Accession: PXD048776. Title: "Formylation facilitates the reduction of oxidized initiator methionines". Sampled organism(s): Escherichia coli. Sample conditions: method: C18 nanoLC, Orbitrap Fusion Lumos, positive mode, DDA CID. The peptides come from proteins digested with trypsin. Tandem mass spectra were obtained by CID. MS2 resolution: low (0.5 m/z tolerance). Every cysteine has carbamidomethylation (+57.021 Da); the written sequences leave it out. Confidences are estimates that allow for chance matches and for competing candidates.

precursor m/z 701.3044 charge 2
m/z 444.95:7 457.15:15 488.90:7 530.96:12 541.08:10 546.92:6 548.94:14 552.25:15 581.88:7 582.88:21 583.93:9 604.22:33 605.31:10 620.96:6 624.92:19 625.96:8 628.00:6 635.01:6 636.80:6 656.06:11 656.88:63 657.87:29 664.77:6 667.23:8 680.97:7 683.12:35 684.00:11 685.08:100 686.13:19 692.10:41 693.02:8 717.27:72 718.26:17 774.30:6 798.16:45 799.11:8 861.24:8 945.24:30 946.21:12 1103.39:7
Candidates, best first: {"IDEVFIGSCM[+15.9949]TN": "fairly confident, 85%"}
Calculated mass: 1400.5952 Da
Mass error: -0.7 ppm
Share of listed intensity explained: 57%
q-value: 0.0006
Species: Escherichia coli
Precursor neutral mass: 1400.594 Da
Stretches of unproven order: I1-V4, C9-N12
Peak annotations:
y6	685.08
b6	717.27
y7	798.16
precursor-H2O^2	692.10
b5	604.22
y8	945.24
y6+i	686.13
b6+i	718.26
b4	457.15
y8+i	946.21
b5+i	605.31
y4	541.08
b8	861.24
y7+i	799.11
y5	628.00
b7	774.30